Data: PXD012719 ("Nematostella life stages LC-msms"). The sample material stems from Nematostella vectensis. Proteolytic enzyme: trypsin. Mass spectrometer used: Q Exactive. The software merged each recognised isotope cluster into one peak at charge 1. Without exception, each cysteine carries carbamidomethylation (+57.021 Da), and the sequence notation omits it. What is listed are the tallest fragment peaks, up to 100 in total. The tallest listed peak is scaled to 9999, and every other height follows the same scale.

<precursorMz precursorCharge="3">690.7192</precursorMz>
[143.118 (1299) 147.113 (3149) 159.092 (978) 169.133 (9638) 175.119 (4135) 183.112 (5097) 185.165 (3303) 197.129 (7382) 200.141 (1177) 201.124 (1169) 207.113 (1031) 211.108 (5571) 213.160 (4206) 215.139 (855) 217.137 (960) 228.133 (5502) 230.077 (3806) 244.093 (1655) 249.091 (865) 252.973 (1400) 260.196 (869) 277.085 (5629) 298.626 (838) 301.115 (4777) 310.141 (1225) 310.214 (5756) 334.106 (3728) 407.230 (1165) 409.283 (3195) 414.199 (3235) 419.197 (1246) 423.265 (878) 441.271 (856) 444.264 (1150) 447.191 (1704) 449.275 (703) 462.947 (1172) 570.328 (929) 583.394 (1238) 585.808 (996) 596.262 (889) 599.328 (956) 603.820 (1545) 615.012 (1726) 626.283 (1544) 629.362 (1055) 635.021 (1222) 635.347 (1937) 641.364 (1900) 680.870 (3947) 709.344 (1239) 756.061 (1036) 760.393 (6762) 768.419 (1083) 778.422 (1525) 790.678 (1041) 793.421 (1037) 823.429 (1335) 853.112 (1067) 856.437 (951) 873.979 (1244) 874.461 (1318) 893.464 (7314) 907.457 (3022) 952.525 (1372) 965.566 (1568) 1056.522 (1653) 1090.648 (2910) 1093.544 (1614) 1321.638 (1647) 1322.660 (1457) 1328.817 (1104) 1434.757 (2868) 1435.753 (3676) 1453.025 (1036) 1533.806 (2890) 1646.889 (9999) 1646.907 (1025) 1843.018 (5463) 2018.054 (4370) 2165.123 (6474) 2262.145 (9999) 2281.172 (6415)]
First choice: LNPVLVIDLWEHAFYLK - 0.99
Calculated monoisotopic mass: 2069.1350 Da; Share of listed intensity explained: 31%; Cleavages seen: 14 of 16; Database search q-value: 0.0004; Source protein: Superoxide dismutase (NEMVEDRAFT_v1g94316, A7RUV6); Protein's organism: Nematostella vectensis; Precursor neutral mass: 2069.136 Da
Peak labels: 147.113 y1; 159.092 Imm-W; 200.141 a2; 211.108 b2-NH3; 228.133 b2; 260.196 y2; 310.214 internal PVL; 407.230 b4-NH3; 409.283 internal PVLV; 423.265 y3; 441.271 internal LVID; 570.328 y4; 603.820 y9++; 615.012 y15+++; 641.364 y5; 778.422 y6; 907.457 y7; 1093.544 y8; 1321.638 y10; 1434.757 y11; 1435.753 y11 isotope; 1533.806 y12; 1646.889 y13; 1843.018 y15